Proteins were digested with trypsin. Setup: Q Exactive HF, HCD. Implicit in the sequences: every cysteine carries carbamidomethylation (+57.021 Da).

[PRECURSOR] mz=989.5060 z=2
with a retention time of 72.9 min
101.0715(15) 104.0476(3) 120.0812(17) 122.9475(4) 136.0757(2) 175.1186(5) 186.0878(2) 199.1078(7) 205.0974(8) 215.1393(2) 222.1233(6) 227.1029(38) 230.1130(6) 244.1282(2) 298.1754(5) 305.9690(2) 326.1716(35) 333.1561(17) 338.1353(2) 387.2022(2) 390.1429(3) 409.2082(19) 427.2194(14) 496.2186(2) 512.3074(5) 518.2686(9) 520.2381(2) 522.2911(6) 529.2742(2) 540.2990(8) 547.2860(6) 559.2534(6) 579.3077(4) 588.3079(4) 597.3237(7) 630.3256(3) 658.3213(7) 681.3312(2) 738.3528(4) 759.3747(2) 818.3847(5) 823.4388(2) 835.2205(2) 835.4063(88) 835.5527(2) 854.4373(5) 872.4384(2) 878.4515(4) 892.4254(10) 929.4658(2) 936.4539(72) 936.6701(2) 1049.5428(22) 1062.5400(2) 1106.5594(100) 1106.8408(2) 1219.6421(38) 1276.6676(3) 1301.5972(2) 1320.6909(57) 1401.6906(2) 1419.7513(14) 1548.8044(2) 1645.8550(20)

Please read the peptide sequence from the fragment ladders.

The uncharged mass of the precursor at m/z 989.5060 (2+) is 1976.997 Da.

y ladder, starting at 19.018 for water plus a proton, read from the C-terminus:
y1 175.1186: +156.1008 = R
y? 518.2686: +343.1500 = a gap that this step does not resolve
y? 681.3312: +163.0626 = Y
y? 738.3528: +57.0216 = G
y? 835.4063: +97.0535 = P
y? 936.4539: +101.0476 = T
y? 1049.5428: +113.0889 = L/I
y? 1106.5594: +57.0166 = G
y? 1219.6421: +113.0827 = L/I
y? 1320.6909: +101.0488 = T
y? 1419.7513: +99.0604 = V
y? 1548.8044: +129.0531 = E
y? 1645.8550: +97.0506 = P
Last y ion to whole peptide (MH+): 332.15 = a gap that this step does not resolve

b-ion ladder, read starting at the N-terminus, from a single proton (1.007):
b2 205.0974: +204.0901 = maybe F + G; order not shown
b3 333.1561: +128.0587 = Q
b5 559.2534: +226.0973 = maybe E + P; order not shown
b6 658.3213: +99.0679 = V
b7 759.3747: +101.0534 = T
b9 929.4658: +170.0911 = maybe A + V, or G + L/I; order not shown

These singly charged ions give only part of the sequence: (204.0901 Da)QPEVTLGLTPGY(343.1500 Da)R. I and L are not distinguished.

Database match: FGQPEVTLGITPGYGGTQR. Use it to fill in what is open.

Gap 204.0901 -> FG (204.090)
Gap 343.1500 -> GGTQ (343.149)
Calculated mass 1976.996 Da; observed 1976.997 Da.

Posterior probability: 99%
Fragment annotation: 175.1186: y1 +R | 518.2686: y5 | 681.3312: y6 +Y | 738.3528: y7 +G | 835.4063: y8 +P | 936.4539: y9 +T | 1049.5428: y10 +I | 1106.5594: y11 +G | 1219.6421: y12 +L | 1320.6909: y13 +T | 1419.7513: y14 +V | 1548.8044: y15 +E | 1645.8550: y16 +P | 823.4388: y16++ | 205.0974: b2 +FG | 333.1561: b3 +Q | 559.2534: b5 +PE | 658.3213: b6 +V | 759.3747: b7 +T | 929.4658: b9 +LG | 387.2022: y3-NH3 | 818.3847: y8-NH3 | 878.4515: y17-H2O++ | 854.4373: b8-H2O | 630.3256: a6 | 186.0878: internal GQ | 199.1078: internal TP | 215.1393: internal TL | 227.1029: internal PE | 230.1130: internal TQ | 326.1716: internal PEV | 427.2194: internal PEVT | 540.2990: internal PEVTL | 597.3237: internal PEVTLG | 101.0715: imm Q | 120.0812: imm F | 136.0757: imm Y